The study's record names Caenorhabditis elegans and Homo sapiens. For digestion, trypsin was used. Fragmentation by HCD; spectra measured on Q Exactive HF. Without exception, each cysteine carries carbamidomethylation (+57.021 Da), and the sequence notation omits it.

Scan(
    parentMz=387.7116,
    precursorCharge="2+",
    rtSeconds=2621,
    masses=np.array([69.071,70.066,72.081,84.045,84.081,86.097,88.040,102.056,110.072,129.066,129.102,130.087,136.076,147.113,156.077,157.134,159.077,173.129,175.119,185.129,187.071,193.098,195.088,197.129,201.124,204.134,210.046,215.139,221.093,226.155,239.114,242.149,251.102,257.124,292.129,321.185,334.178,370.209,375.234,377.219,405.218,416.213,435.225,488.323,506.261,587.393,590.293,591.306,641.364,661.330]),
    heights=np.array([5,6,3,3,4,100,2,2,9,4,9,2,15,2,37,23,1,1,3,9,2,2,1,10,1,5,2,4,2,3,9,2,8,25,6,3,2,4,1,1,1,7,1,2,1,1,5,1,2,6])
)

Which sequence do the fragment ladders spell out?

The precursor ion at m/z 387.7116 carries charge 2+, so its neutral mass is 773.409 Da.

Stepping through the y ions from the C-terminus, beginning from water plus a proton (19.018):
y1 156.077: +137.059 = H
y2 257.124: +101.047 = T
y3 370.209: +113.085 = L/I
y5 590.293: +220.084 = a gap that could be G + Y
y6 661.330: +71.037 = A
MH+ - last y ion: 113.09 = L/I

b ions read from the N-terminal end; the starting point is a proton (1.007):
b2 185.129: +184.122 = a gap that could be A + L/I
b3 242.149: +57.020 = G
b4 405.218: +163.069 = Y
Difference between MH+ less water and the last b ion: 351.19 = an unassigned stretch

Answer: the peptide is IAGYITH, with calculated mass 773.407 Da. Telling L from I takes more than these masses.

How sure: 98%
Marked peaks:
immonium L/I: 86.10
y1: 156.08
y2: 257.12
a2: 157.13
immonium Y: 136.08
IT-H2O internal: 197.13
b2: 185.13
y2-H2O: 239.11
immonium H: 110.07
AGY internal: 292.13
y6: 661.33
y5: 590.29
y3: 370.21
IT internal: 215.14
AG internal: 129.07
GY-CO internal: 193.10
GY internal: 221.09
b3: 242.15
GYI internal: 334.18
a4: 377.22
b4: 405.22
GYIT internal: 435.23